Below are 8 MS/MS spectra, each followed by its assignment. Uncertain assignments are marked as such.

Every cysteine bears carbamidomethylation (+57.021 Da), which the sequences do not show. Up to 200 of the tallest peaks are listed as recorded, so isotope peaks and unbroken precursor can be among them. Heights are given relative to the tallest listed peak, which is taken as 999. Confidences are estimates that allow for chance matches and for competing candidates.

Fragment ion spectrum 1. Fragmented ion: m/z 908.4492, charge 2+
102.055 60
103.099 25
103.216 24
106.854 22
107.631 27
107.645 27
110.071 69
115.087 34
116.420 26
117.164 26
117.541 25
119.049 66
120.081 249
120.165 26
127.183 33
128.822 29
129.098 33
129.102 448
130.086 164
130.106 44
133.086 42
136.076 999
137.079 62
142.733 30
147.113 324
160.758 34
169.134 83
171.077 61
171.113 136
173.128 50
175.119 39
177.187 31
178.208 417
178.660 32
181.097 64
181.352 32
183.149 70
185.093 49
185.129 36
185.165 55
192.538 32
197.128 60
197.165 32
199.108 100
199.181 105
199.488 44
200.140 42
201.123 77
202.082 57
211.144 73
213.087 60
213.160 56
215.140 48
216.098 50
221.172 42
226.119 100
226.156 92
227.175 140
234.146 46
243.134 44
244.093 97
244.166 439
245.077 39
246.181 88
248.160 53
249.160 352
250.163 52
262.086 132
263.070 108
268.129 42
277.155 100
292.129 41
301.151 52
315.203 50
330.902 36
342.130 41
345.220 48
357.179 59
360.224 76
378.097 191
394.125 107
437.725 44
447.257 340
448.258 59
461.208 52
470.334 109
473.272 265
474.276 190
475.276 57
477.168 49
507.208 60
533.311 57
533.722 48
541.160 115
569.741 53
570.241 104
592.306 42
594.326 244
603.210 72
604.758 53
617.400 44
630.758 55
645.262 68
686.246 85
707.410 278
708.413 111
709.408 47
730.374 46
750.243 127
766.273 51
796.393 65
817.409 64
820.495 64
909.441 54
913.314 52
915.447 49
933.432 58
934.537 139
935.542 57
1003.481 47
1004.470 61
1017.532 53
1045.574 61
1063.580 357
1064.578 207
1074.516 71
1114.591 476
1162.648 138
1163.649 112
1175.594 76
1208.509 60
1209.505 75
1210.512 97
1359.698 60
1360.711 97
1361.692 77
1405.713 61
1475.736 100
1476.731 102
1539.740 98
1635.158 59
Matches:
1) IYDDM(ox)VENILFSNVK, firm
Chemical formula: C81H126N18O27S
Explained peaks:
ion	m/z
y1	147.113
y2	246.181
y3	360.224
y4	447.257
y5	594.326
y6	707.410
y7	820.495
y8	934.537
y9	1063.580
y10	1162.648
y13	1539.740
b2	277.155
b4	507.208
y1-H2O	129.102
y1-NH3	130.086
y9-H2O	1045.574
y12-CH4SO	1360.711
y13-CH4SO	1475.736
a2	249.160
int(SNV)	301.151
int(ENI)	357.179
int(DDM(ox))	378.097
int(YDD)	394.125
int(DDM(ox)V)	477.168
int(YDDM(ox))	541.160
E immonium	102.055
F immonium	120.081
Y immonium	136.076
y1-H2O M+1	130.106
Y immonium M+1	137.079
a2 M+1	250.163
y4 M+1	448.258
y6 M+1	708.413
y6 M+2	709.408
y8 M+1	935.542
y9 M+1	1064.578
y10 M+1	1163.649
y12-CH4SO M+1	1361.692
y13-CH4SO M+1	1476.731

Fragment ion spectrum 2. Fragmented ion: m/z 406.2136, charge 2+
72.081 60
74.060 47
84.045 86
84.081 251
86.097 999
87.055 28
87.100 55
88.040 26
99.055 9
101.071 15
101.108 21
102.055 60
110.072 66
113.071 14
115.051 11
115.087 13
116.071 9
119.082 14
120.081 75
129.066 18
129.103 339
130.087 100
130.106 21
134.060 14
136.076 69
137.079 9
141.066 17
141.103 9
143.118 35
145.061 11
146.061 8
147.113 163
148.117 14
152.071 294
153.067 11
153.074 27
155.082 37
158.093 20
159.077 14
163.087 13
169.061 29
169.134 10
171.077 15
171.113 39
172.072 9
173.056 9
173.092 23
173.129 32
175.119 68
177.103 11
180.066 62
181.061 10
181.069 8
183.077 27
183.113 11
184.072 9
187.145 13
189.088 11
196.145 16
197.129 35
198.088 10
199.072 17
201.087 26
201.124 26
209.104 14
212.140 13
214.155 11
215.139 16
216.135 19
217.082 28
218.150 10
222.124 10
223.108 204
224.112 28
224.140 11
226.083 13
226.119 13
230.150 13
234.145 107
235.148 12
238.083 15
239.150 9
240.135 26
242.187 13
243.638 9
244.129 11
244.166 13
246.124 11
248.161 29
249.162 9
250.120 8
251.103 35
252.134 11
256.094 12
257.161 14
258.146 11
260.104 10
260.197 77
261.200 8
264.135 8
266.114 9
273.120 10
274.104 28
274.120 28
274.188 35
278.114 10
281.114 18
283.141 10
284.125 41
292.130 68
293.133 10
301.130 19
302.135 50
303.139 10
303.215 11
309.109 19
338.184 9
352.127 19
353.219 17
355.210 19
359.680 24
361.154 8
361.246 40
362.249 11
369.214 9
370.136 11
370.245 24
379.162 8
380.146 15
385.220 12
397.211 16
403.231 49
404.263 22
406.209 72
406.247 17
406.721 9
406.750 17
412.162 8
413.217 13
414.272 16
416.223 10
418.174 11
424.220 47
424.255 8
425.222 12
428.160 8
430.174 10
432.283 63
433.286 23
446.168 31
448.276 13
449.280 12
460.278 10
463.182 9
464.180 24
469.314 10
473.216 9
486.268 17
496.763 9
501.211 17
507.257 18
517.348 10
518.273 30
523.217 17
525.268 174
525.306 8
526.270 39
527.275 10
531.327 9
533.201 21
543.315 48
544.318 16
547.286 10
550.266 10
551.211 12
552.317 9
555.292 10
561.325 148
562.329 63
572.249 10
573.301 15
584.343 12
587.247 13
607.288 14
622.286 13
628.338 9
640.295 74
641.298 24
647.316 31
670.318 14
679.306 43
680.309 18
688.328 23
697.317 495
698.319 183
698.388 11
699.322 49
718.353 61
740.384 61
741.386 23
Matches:
1) TN(deam)YTALK, firm
Chemical formula: C36H58N8O13
Explained peaks:
ion	m/z
y1	147.113
y2	260.197
y4	432.283
b2	217.082
b3	380.146
y1-H2O	129.103
y1-NH3	130.087
y2-H2O	242.187
y4-H2O	414.272
b2-H2O	199.072
b4-H2O	463.182
a1	74.060
a2	189.088
p-H2O++	397.211
p++	406.209
K-NH3 immonium	84.081
L/I immonium	86.097
K immonium	101.108
Y immonium	136.076
L/I immonium M+1	87.100
y1-H2O M+1	130.106
Y immonium M+1	137.079
y1 M+1	148.117
y2 M+1	261.200
y4 M+1	433.286

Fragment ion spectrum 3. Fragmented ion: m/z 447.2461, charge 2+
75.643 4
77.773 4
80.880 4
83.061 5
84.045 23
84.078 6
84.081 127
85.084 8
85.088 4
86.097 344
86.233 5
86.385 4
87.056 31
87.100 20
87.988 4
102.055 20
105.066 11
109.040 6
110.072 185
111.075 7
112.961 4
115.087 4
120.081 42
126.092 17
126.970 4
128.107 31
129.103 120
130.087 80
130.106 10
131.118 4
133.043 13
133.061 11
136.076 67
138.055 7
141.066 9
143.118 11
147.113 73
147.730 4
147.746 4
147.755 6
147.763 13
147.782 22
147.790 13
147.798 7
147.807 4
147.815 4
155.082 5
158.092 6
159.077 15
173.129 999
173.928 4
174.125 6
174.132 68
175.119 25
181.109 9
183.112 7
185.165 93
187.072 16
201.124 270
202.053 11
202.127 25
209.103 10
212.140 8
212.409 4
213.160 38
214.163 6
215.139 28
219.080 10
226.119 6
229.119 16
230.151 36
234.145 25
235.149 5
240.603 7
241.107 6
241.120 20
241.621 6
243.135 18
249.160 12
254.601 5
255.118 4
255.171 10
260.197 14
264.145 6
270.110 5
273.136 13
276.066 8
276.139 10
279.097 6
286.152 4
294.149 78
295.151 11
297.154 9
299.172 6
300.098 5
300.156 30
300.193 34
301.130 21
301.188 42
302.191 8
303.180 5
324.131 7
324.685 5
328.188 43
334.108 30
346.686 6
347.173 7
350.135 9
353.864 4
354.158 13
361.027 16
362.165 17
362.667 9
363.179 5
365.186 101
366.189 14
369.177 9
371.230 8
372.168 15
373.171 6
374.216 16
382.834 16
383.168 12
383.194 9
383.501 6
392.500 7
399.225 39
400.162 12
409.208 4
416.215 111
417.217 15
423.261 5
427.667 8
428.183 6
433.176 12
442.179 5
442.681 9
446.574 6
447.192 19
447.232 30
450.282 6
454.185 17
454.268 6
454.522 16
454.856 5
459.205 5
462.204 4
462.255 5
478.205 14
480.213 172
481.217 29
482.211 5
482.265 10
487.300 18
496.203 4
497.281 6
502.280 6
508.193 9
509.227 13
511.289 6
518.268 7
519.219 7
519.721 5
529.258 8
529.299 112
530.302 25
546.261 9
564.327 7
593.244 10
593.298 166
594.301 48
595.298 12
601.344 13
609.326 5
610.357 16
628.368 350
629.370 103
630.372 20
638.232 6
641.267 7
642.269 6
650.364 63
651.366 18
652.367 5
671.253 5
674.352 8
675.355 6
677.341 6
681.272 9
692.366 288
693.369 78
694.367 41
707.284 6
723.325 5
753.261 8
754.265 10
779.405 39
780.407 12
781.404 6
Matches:
1) SIVIDAM(ox)K isolated at M+1, firm
Chemical formula: C38H69N9O13S
Explained peaks:
ion	m/z
y1	147.113
y2	294.149
y3	365.186
y4	480.213
y5	593.298
y5++	297.154
y6	692.366
y6++	346.686
b2	201.124
b3	300.193
y1-H2O	129.103
y1-NH3	130.087
y2-CH4SO	230.151
y2-H2O	276.139
y3-CH4SO	301.188
y3-H2O	347.173
y4-CH4SO	416.215
y4-H2O	462.204
y5-CH4SO	529.299
y6-CH4SO	628.368
y6-H2O	674.352
b2-H2O	183.112
a2	173.129
int(DA-CO)	159.077
int(IV-CO)	185.165
int(DA)	187.072
int(IV)	213.160
int(AM(ox))	219.080
int(ID)	229.119
int(IDA)	300.156
int(VID)	328.188
int(DAM(ox))	334.108
int(VIDA)	399.225
int(IDAM(ox))	447.192
K-NH3 immonium	84.081
L/I immonium	86.097
K-NH3 immonium M+1	85.084
y1-H2O M+1	130.106
a2 M+1	174.132
b2 M+1	202.127
int(IV) M+1	214.163
y2 M+1	295.151
y3-CH4SO M+1	302.191
y3 M+1	366.189
y4-CH4SO M+1	417.217
y4 M+1	481.217
y5-CH4SO M+1	530.302
y5 M+1	594.301
y5 M+2	595.298
y6-CH4SO M+1	629.370
y6-CH4SO M+2	630.372
y6-H2O M+1	675.355
y6 M+1	693.369
y6 M+2	694.367

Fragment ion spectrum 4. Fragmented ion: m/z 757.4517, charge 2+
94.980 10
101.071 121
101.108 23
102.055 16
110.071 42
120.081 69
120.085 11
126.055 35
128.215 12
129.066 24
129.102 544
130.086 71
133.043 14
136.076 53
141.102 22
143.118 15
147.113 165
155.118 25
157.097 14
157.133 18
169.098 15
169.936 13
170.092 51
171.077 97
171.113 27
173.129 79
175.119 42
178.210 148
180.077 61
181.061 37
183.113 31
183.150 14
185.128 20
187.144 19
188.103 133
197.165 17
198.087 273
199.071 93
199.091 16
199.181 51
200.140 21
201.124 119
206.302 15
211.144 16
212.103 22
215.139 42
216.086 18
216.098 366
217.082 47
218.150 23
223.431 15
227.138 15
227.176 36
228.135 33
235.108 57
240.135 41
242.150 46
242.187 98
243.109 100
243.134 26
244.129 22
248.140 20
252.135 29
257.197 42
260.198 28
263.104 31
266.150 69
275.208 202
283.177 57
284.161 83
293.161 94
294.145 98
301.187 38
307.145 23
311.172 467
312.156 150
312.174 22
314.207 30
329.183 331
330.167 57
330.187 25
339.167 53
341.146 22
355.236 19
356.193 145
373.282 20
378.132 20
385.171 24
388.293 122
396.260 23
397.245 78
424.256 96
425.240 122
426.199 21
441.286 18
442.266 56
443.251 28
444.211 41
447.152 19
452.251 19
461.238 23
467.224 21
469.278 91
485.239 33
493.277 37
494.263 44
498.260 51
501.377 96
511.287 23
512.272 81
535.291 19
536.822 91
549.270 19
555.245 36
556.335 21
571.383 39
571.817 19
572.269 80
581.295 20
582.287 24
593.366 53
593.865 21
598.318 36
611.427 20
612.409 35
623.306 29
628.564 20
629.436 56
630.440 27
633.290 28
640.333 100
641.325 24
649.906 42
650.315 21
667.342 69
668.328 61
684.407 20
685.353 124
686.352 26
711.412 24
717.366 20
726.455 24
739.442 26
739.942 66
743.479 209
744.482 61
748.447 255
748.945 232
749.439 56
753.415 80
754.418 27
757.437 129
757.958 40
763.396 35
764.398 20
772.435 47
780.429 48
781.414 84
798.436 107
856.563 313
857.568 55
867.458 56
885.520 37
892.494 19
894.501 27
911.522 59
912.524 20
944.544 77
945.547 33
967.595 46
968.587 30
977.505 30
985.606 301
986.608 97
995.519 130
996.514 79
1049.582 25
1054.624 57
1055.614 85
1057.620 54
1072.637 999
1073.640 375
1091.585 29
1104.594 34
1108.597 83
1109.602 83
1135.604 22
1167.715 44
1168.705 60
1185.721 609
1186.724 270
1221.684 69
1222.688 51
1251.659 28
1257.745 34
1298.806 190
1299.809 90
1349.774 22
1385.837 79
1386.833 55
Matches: not identified

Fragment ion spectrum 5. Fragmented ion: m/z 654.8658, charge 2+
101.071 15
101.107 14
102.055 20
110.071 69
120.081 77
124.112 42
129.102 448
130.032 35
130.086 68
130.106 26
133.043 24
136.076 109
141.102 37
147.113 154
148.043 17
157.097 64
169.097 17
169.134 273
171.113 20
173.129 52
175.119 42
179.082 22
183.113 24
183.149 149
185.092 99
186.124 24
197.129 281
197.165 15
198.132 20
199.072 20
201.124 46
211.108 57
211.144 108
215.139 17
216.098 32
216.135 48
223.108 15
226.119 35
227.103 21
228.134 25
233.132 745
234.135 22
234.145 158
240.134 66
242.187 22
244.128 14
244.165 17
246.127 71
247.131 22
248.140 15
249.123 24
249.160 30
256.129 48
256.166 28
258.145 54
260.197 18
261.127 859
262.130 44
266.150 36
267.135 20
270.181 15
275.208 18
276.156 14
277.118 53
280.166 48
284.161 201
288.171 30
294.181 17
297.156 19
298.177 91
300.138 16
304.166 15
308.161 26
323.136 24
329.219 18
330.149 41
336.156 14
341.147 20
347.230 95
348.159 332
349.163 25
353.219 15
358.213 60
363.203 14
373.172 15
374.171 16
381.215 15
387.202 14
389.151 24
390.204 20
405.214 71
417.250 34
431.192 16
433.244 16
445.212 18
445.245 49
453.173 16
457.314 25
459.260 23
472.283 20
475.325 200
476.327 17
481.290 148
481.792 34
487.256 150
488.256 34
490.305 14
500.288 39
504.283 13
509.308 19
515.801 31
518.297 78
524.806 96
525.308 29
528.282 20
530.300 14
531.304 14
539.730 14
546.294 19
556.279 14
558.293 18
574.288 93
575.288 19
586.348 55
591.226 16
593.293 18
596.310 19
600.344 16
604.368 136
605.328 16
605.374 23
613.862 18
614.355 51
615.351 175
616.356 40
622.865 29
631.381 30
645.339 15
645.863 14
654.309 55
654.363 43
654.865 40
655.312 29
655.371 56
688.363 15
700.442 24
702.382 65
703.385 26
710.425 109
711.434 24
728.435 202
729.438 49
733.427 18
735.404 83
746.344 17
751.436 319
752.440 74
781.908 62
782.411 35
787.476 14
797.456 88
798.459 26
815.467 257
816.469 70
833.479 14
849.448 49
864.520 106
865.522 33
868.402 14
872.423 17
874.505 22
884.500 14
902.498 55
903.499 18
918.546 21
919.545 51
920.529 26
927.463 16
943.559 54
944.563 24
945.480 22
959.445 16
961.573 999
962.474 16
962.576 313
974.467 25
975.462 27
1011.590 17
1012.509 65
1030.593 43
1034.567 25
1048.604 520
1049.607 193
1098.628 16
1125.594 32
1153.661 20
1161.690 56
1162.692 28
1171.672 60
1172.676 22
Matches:
1) M(ox)LSPIFEKLSK, firm
Chemical formula: C60H101N13O17S
Explained peaks:
ion	m/z
y1	147.113
y2	234.145
y3	347.230
y4	475.325
y5	604.368
y6	751.436
y7	864.520
y8	961.573
y8++	481.290
y9	1048.604
y9++	524.806
y10	1161.690
b2	261.127
b3	348.159
b4	445.212
b5	558.293
y1-H2O	129.102
y1-NH3	130.086
y2-H2O	216.135
y3-H2O	329.219
y4-H2O	457.314
y6-H2O	733.427
y8-H2O	943.559
y8-H2O++	472.283
y9-H2O	1030.593
y9-H2O++	515.801
b2-CH4SO	197.129
b3-CH4SO	284.161
b3-H2O	330.149
b4-CH4SO	381.215
b8-NH3	945.480
b9-CH4SO	1011.590
b10-CH4SO	1098.628
a2	233.132
a5	530.300
p-CH4SO++	622.865
p-H2O++	645.863
p++	654.865
int(SP-CO)	157.097
int(LS-CO)	173.129
int(LS-H2O)	183.113
int(PI-CO)	183.149
int(SP)	185.092
int(LS)	201.124
int(PI)	211.144
int(EK-H2O)	240.134
int(KL)	242.187
int(FE-CO)	249.123
int(EK)	258.145
int(FE)	277.118
int(LSP-H2O)	280.166
int(LSP)	298.177
int(PIF)	358.213
int(FEK-H2O)	387.202
int(IFE)	390.204
int(FEK)	405.214
int(SPIF)	445.245
int(PIFE)	487.256
int(IFEK)	518.297
int(PIFEK)	615.351
int(PIFEKL)	728.435
K immonium	101.107
E immonium	102.055
F immonium	120.081
y1-H2O M+1	130.106
b2-CH4SO M+1	198.132
a2 M+1	234.135
b2 M+1	262.130
b3 M+1	349.163
y4 M+1	476.327
y8++ M+1	481.792
int(PIFE) M+1	488.256
y9++ M+1	525.308
y5 M+1	605.374
int(PIFEK) M+1	616.356
p++ M+1	655.371
int(PIFEKL) M+1	729.438
y6 M+1	752.440
y7 M+1	865.522
y8-H2O M+1	944.563
y8 M+1	962.576
y9 M+1	1049.607
y10 M+1	1162.692

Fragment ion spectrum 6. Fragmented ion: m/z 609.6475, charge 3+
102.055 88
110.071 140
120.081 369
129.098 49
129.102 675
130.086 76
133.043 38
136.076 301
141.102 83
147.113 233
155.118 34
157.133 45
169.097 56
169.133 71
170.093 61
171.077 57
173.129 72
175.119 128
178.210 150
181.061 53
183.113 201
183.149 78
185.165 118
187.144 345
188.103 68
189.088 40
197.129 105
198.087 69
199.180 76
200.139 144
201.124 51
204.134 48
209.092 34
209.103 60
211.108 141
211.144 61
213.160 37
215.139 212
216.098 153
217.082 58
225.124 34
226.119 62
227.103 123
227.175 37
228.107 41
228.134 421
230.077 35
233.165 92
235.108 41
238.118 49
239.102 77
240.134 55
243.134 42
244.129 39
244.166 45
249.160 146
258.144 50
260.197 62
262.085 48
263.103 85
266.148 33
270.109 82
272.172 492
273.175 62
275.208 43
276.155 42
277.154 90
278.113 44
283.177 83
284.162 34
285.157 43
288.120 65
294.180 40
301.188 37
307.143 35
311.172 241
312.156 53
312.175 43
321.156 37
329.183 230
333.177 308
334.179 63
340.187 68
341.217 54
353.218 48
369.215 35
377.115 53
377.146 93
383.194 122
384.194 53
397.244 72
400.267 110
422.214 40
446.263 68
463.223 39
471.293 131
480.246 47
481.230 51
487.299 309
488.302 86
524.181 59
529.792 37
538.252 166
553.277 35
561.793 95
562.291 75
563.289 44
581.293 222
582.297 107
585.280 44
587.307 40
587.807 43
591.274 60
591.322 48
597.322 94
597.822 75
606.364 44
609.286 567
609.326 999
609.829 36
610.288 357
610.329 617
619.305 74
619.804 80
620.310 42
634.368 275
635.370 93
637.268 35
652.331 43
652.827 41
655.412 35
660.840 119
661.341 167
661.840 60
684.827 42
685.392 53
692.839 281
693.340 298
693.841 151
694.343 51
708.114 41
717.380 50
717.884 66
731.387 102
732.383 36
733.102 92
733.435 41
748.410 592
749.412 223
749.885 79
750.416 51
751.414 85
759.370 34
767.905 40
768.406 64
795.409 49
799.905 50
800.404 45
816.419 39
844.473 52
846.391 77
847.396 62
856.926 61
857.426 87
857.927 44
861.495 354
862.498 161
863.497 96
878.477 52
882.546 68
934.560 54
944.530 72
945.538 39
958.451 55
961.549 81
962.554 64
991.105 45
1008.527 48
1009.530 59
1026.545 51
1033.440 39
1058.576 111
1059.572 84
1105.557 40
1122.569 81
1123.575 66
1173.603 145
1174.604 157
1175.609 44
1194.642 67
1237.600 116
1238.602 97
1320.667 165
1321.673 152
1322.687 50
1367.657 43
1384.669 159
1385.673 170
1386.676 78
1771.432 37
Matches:
1) INTIFDNM(ox)LNFSKPR isolated at M+1, firm
Chemical formula: C81H128N22O24S
Explained peaks:
ion	m/z
y1	175.119
y2	272.172
y3	400.267
y4	487.299
y5	634.368
y6	748.410
y7	861.495
y8	1008.527
y9	1122.569
y9++	561.793
y10	1237.600
y10++	619.305
y11	1384.669
y11++	692.839
y13++	799.905
y14++	856.926
b2	228.134
b3	329.183
y6-NH3	731.387
y7-NH3	844.473
y8-CH4SO	944.530
y9-CH4SO	1058.576
y9-NH3	1105.557
y9-CH4SO++	529.792
y9-NH3++	553.277
y10-CH4SO	1173.603
y10-CH4SO++	587.307
y11-CH4SO	1320.667
y11-CH4SO++	660.840
y13-CH4SO++	767.905
b2-NH3	211.108
b3-H2O	311.172
b3-NH3	312.156
a2	200.139
a3	301.188
int(DNM(ox))	377.115
int(FDN)	377.146
int(FDNM(ox))	524.181
F immonium	120.081
y2 M+1	273.175
b3-H2O M+1	312.175
y4 M+1	488.302
y9++ M+1	562.291
y10-CH4SO++ M+1	587.807
y10++ M+1	619.804
y10++ M+2	620.310
y5 M+1	635.370
y11-CH4SO++ M+1	661.341
y11-CH4SO++ M+2	661.840
y11++ M+1	693.340
y11++ M+2	693.841
y11++ M+3	694.343
y6-NH3 M+1	732.383
y6 M+1	749.412
y6 M+2	750.416
y13-CH4SO++ M+1	768.406
y13++ M+1	800.404
y14++ M+1	857.426
y14++ M+2	857.927
y7 M+1	862.498
y7 M+2	863.497
y8-CH4SO M+1	945.538
y8 M+1	1009.530
y9-CH4SO M+1	1059.572
y9 M+1	1123.575
y10-CH4SO M+1	1174.604
y10-CH4SO M+2	1175.609
y10 M+1	1238.602
y11-CH4SO M+1	1321.673
y11-CH4SO M+2	1322.687
y11 M+1	1385.673
y11 M+2	1386.676

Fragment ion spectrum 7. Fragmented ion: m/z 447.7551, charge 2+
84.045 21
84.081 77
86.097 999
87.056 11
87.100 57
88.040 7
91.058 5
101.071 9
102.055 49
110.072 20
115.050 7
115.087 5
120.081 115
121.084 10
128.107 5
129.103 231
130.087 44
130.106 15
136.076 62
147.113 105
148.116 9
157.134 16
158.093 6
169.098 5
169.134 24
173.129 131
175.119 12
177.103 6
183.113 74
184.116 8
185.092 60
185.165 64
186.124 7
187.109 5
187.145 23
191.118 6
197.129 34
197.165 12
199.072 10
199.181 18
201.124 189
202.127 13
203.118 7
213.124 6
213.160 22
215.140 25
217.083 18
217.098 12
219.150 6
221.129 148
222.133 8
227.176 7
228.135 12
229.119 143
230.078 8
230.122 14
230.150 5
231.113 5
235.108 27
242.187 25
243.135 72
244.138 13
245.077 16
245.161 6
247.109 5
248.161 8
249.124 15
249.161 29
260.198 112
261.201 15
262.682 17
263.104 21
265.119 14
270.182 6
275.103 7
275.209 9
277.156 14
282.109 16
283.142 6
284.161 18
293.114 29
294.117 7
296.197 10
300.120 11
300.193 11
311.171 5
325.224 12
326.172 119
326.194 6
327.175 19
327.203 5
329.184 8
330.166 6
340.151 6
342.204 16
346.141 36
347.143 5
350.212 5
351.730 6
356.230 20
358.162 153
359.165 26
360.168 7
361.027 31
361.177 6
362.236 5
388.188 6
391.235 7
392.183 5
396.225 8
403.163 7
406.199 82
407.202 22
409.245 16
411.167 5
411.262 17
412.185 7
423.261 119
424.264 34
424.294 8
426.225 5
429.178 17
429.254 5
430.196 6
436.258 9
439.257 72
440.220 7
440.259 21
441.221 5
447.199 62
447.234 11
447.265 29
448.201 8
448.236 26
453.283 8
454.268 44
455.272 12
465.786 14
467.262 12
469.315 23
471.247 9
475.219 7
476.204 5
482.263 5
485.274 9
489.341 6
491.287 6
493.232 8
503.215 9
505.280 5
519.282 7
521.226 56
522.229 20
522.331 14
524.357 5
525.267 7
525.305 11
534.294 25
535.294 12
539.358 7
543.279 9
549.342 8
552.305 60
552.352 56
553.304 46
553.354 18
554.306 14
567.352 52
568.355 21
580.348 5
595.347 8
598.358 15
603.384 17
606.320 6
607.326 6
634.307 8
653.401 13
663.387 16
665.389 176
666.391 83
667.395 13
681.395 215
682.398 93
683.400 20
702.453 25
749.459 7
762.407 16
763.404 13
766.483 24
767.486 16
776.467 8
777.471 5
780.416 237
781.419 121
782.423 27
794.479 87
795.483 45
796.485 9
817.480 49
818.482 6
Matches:
1) LN(deam)IEYLK isolated at M+1, firm
Chemical formula: C42H68N8O13
Explained peaks:
ion	m/z
y1	147.113
y2	260.198
y3	423.261
y4	552.305
y5	665.389
y6	780.416
b2	229.119
b3	342.204
b4	471.247
b5	634.307
y1-H2O	129.103
y1-NH3	130.087
y2-H2O	242.187
y4-H2O	534.294
y6-H2O	762.407
a2	201.124
a5	606.320
int(IE-CO)	215.140
int(IE)	243.135
int(YL-CO)	249.161
int(EY-CO)	265.119
int(EY-H2O)	275.103
int(YL)	277.156
int(EY)	293.114
int(N(deam)IE-H2O)	340.151
int(N(deam)IE)	358.162
int(IEY-H2O)	388.188
int(IEY)	406.199
int(IEYL)	519.282
int(N(deam)IEY)	521.226
E-H2O immonium	84.045
K-NH3 immonium	84.081
L/I immonium	86.097
E immonium	102.055
Y immonium	136.076
L/I immonium M+1	87.100
y1-H2O M+1	130.106
y1 M+1	148.116
a2 M+1	202.127
b2 M+1	230.122
int(IE) M+1	244.138
y2 M+1	261.201
int(EY) M+1	294.117
int(N(deam)IE) M+1	359.165
int(N(deam)IE) M+2	360.168
int(IEY) M+1	407.202
y3 M+1	424.264
int(N(deam)IEY) M+1	522.229
y4-H2O M+1	535.294
y4 M+1	553.304
y4 M+2	554.306
a5 M+1	607.326
y5 M+1	666.391
y5 M+2	667.395
y6-H2O M+1	763.404
y6 M+1	781.419
y6 M+2	782.423

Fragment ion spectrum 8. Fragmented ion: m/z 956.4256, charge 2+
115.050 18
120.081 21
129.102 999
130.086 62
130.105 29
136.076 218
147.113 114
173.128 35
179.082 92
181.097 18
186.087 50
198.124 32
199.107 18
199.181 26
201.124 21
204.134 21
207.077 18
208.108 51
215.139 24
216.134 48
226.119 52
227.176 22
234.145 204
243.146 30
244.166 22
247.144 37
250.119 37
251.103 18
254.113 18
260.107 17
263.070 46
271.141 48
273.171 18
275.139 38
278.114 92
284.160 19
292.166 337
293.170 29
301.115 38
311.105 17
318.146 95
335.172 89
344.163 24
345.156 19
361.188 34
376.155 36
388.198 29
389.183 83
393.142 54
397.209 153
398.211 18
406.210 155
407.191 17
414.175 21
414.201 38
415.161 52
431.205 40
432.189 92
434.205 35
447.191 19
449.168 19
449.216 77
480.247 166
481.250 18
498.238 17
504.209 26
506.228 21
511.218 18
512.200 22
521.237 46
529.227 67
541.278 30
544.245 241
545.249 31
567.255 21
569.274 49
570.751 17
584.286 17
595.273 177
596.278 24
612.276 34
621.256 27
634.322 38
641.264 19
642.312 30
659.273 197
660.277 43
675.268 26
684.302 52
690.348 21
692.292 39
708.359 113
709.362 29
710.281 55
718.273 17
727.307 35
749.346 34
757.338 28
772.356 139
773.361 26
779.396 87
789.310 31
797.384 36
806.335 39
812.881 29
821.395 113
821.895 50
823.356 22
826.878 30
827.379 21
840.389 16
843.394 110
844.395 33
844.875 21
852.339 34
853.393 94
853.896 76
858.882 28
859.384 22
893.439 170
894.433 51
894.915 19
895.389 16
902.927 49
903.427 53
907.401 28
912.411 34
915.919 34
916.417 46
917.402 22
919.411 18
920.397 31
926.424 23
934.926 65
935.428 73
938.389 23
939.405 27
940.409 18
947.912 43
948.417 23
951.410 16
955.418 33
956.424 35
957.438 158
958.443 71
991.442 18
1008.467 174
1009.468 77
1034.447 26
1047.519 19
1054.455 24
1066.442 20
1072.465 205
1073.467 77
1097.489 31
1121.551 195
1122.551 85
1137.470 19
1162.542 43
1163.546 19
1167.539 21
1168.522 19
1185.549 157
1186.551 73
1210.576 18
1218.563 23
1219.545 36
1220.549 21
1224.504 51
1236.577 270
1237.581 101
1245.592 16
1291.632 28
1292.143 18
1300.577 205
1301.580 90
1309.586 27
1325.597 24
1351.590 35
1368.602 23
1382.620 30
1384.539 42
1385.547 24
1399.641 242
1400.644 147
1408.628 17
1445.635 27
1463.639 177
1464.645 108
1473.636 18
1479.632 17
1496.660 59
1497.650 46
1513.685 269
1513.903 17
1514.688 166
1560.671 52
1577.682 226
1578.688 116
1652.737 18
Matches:
1) (ac)-YKN(deam)YDLDNALDM(ox)YSK, tentative
2) (ac)-YKNYDLDNALDM(ox)YSK isolated at M+1, tentative
Explained peaks, taking the likeliest candidate:
ion	m/z
y1	147.113
y2	234.145
y3	397.209
y4	544.245
y5	659.273
y6	772.356
y7	843.394
y9	1072.465
y10	1185.549
y11	1300.577
y12	1463.639
b9++	570.751
b11	1368.602
y1-H2O	129.102
y1-NH3	130.086
y2-H2O	216.134
y4-CH4SO	480.247
y5-CH4SO	595.273
y5-H2O	641.264
y6-CH4SO	708.359
y7-CH4SO	779.396
y8-CH4SO	893.439
y9-CH4SO	1008.467
y9-H2O	1054.455
y10-CH4SO	1121.551
y10-H2O	1167.539
y10-NH3	1168.522
y11-CH4SO	1236.577
y12-CH4SO	1399.641
y12-H2O	1445.635
y13-CH4SO	1514.688
y13-H2O	1560.671
y14-H2O++	844.875
b6-NH3	823.356
b7-NH3	938.389
p-NH3++	947.912
p++	956.424
int(DNA)	301.115
int(LDM(ox))	376.155
int(KN(deam)Y)	407.191
int(LDNA)	414.201
int(ALDM(ox))	447.191
Y immonium	136.076
y1-H2O M+1	130.105
y3 M+1	398.211
y4-CH4SO M+1	481.250
y4 M+1	545.249
y5-CH4SO M+1	596.278
y5 M+1	660.277
y6-CH4SO M+1	709.362
y6 M+1	773.361
y7 M+1	844.395
y8-CH4SO M+1	894.433
b7-NH3 M+1	939.405
b7-NH3 M+2	940.409
p-NH3++ M+1	948.417
y9-CH4SO M+1	1009.468
y9 M+1	1073.467
y10-CH4SO M+1	1122.551
y10 M+1	1186.551
y11-CH4SO M+1	1237.581
y11 M+1	1301.580
y12-CH4SO M+1	1400.644
y12 M+1	1464.645

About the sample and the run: This one is from Borreliella burgdorferi.